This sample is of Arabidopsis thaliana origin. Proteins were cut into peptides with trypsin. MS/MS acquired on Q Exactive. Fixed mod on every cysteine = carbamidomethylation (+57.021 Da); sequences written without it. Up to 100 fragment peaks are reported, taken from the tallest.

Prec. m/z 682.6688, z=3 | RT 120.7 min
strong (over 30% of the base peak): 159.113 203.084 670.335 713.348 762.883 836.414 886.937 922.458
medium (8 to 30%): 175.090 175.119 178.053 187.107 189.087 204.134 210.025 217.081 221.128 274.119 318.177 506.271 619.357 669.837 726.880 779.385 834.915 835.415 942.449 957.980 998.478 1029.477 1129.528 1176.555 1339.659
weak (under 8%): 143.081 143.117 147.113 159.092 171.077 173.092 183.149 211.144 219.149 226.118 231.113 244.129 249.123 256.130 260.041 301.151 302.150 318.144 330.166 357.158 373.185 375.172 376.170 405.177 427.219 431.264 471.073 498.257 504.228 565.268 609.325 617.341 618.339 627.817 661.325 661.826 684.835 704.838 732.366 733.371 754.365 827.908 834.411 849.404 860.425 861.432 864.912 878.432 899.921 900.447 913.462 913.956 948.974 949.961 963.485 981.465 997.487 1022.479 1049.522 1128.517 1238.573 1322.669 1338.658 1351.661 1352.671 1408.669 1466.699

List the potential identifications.
MAATFVGNSTSIQEMFRR
Probability: 0.99

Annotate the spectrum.
175.09 [a2]; 175.12 [y1]; 203.08 [b2]; 226.12 [int(AAT-H2O)]; 244.13 [int(AAT)]; 274.12 [b3]; 357.16 [b4-H2O]; 375.17 [b4]; 504.23 [b5-H2O]; 609.33 [y4]; 627.82 [y10^2]; 684.84 [y11^2]; 704.84 [y12-NH3^2]; 713.35 [y12^2]; 754.37 [y13-NH3^2]; 762.88 [y13^2]; 827.91 [y14-NH3^2]; 836.41 [y14^2]; 849.40 [y6-NH3]; 878.43 [y15-NH3^2]; 886.94 [y15^2]; 913.46 [y16-H2O^2]; 913.96 [y16-NH3^2]; 922.46 [y16^2]; 948.97 [y17-H2O^2]; 957.98 [y17^2]; 1049.52 [y8-NH3]; 1408.67 [y12-NH3]

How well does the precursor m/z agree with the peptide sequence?
By calculation the m/z is 682.6680, which means an error of +1.1 ppm.